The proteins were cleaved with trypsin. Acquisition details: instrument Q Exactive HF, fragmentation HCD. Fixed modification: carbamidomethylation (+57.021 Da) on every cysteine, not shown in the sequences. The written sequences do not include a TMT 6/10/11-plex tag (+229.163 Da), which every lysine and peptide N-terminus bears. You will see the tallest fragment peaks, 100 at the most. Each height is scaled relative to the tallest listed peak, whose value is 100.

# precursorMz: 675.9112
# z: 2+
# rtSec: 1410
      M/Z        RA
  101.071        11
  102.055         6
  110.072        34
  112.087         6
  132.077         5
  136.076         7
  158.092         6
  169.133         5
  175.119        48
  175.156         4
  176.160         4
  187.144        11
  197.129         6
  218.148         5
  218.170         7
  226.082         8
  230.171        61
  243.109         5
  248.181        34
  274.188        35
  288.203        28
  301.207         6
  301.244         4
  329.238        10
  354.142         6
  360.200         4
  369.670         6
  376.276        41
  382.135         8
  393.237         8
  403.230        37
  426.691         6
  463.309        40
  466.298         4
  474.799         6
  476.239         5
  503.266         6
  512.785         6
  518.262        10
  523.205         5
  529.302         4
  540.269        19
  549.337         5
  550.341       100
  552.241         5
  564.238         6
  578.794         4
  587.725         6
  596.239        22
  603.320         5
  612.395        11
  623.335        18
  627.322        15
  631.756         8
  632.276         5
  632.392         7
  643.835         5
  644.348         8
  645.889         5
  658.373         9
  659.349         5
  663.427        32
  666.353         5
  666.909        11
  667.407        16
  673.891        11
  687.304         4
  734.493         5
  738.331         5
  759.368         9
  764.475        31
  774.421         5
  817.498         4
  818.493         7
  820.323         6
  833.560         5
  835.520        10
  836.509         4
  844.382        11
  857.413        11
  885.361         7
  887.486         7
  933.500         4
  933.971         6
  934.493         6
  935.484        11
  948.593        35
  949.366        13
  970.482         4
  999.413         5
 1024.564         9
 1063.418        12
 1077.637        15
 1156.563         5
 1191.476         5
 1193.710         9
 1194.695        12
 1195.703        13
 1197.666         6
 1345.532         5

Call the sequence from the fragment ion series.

The precursor sits at m/z 675.9112 with charge 2+, so the neutral mass is 1349.808 Da.

y series read C-terminus first; origin at water plus a proton (19.018):
y1 175.119: +156.101 = R
y2 274.188: +99.069 = V
y3 403.230: +129.042 = E
y4 518.262: +115.032 = possibly D
Between the last y ion and the whole peptide (MH+): 832.55 = an unread stretch

b ions read from the N-terminal end; the starting point is a proton (1.007):
b2 734.493: +733.486 = a gap (could be F + K(+229.16), after taking off the terminal +229.16, in either order)
b3 833.560: +99.067 = V
b4 948.593: +115.033 = possibly D
b5 1077.637: +129.044 = E
Final b -> MH+ less water: 255.17 = a gap (could be R + V, in either order)

These steps get as far as {733.486}V{115.033}EVR, leaving the gaps open.

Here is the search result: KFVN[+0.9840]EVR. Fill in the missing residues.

[+229.1629]-K[+229.1629]F accounts for the 733.486 gap (calc. 733.489).
N[+0.9840] accounts for the 115.033 gap (calc. 115.027).
Its calculated mass is 1349.807 Da, and the precursor gives 1349.808.

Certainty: 98%
What each peak is:
Imm-E 102.055
Imm-R-NH3 112.087
y1-NH3 158.092
y1 175.119
whole tag 230.171
y2 274.188
y3 403.230
b4(2+) 474.799
y4 518.262
precursor-H2O(2+) 666.909
precursor-H2O(2+)+i 667.407
b2 734.493
b3 833.560
b4 948.593
b5 1077.637